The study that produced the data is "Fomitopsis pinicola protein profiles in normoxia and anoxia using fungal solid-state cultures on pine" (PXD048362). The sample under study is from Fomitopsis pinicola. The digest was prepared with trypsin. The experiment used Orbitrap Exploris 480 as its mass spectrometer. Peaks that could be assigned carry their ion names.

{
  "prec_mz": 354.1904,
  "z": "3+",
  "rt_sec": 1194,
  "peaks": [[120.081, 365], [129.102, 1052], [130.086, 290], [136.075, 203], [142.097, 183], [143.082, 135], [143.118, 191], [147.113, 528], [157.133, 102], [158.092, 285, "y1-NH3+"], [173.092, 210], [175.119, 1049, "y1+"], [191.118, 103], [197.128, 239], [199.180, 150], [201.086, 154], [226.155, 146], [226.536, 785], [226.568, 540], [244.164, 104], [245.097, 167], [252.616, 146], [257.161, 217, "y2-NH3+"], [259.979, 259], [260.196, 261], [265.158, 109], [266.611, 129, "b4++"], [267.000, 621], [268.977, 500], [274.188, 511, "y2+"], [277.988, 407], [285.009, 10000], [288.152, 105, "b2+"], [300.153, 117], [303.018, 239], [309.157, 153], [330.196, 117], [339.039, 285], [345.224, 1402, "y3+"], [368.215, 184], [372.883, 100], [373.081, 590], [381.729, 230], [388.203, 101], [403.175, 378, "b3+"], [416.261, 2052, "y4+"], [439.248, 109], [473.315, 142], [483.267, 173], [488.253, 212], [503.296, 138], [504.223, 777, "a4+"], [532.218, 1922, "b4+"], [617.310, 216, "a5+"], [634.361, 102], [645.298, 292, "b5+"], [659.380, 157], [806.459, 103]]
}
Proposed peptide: MRDEIAAVR
Posterior probability: 99%
Other contenders: none
Modifications: none; Elemental formula: C43H77N15O14S; Calculated monoisotopic mass: 1059.5495 Da; Error: -0.1 ppm; Intensity explained: 31%; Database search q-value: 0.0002; Neutral mass: 1059.549 Da